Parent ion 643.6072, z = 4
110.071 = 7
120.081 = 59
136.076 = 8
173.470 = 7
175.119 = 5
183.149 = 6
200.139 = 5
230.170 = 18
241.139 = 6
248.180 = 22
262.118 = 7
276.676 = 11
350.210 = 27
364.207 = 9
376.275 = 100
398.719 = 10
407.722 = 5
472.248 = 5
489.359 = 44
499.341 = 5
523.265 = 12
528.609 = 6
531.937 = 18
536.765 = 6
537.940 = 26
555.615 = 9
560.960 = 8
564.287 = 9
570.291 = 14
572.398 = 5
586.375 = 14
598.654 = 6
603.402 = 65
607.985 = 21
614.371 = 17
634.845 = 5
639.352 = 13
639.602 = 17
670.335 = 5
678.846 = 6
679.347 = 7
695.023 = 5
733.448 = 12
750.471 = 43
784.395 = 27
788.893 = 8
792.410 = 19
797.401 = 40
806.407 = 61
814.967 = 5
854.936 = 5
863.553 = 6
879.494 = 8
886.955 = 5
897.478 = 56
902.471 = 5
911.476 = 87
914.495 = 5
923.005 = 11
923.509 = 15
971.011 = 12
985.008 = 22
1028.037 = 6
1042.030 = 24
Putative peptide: (+229.16)-GH(+57.02)VFSEEQRPGTPLFNIK(+229.16)
Confidence: leaning, 75%
Measured neutral mass: 2570.400 Da
Explained peaks: 376.275 [y1] | 911.476 [b14++] | 603.402 [y3] | 806.407 [b12++] | 120.081 [immonium F] | 489.359 [y2] | 750.471 [y4] | 797.401 [b12-H2O++] | 537.940 [b12+++] | 1042.030 [b16++] | 985.008 [b15++] | 607.985 [b14+++] | 230.170 [intact tag] | 639.602 [precursor-NH3++++ isotope] | 923.509 [y14++ isotope] | 586.375 [y3-NH3] | 570.291 [b13+++] | 639.352 [precursor-NH3++++] | 733.448 [y4-NH3] | 923.005 [y14++] | 398.719 [b5-H2O++] | 364.207 [b4++] | 879.494 [y13++] | 679.347 [b9++ isotope] | 110.071 [immonium H] | 262.118 [int. FN] | 241.139 [b2++] | 678.846 [b9++] | 536.765 [b7++] | 863.553 [y5] | 814.967 [y12++] | 914.495 [y14-NH3++] | 407.722 [b5++] | 695.023 [b16+++] | 854.936 [b13++] | 472.248 [b6++] | 902.471 [b14-H2O++] | 670.335 [b9-NH3++]

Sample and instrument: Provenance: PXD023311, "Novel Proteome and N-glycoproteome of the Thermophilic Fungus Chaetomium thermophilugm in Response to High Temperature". Species sampled: Thermochaetoides thermophila. Experimental condition: strain: CGMCC 3.17990; material: mycelium; medium: CCM medium; time: 3 days growth; temperature: 30, 50 and 55 °C mixed in one TMT set; fraction: 15. The digestion used trypsin. Peptides were fragmented with HCD and the spectra were recorded on Q Exactive Plus.